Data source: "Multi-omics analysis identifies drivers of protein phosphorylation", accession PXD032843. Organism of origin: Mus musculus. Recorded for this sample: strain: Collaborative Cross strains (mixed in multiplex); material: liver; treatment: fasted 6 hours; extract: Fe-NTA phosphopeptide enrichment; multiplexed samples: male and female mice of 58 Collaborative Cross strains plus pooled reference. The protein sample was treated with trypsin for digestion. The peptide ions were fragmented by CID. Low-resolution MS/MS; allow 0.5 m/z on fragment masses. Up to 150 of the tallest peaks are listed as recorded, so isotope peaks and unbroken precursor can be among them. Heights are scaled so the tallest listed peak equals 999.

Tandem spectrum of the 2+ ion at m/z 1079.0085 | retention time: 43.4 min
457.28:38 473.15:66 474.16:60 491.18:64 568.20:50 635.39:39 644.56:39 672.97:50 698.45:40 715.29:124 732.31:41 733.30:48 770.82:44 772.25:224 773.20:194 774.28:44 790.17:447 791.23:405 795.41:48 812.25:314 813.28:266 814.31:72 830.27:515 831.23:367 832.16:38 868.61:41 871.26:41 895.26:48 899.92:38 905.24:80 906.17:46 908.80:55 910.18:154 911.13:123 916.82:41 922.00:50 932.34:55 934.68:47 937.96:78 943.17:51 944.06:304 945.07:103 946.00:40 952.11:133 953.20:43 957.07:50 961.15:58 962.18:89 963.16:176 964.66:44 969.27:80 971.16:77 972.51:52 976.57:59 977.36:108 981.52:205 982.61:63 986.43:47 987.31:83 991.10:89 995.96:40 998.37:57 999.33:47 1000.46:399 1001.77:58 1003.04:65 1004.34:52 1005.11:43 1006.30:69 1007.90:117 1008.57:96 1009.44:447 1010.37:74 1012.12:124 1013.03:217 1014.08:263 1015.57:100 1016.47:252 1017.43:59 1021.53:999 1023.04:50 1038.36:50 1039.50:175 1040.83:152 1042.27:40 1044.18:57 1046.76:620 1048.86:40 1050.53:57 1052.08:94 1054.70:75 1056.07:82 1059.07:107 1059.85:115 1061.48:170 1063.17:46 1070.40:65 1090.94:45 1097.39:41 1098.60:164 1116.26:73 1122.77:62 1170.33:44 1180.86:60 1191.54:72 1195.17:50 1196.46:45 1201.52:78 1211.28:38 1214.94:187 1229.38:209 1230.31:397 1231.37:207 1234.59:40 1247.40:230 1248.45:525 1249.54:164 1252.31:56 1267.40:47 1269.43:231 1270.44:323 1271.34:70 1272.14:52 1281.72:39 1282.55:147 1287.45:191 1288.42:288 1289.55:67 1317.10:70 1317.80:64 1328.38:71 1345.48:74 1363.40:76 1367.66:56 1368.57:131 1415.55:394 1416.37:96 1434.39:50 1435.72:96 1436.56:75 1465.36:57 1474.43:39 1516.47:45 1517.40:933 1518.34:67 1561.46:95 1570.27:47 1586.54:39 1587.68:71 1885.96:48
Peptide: [TMT6plex]-LRS[Phospho]EDGVEGDLGETQSR
Match confidence: 0.80
Other possibilities: [TMT6plex]-LRSEDGVEGDLGETQS[Phospho]R (confidence 0.05)
Positional isomers that this scan does not fully resolve.
Source protein: AHNAK nucleoprotein (Ahnak, E9Q616) | Residues: 134-150 | Taxon: Mus musculus | Observed mass: 2156.002 Da
Fragment ions for the first candidate:
- 830.27: y(15) 2+
- 790.17: y(7)
- 812.25: b(5)-H3PO4
- 1247.40: y(12)
- 910.18: b(5)
- 491.18: y(4)
- 1367.66: b(10)
- 795.41: b(4)
- 1234.59: b(9)-H2O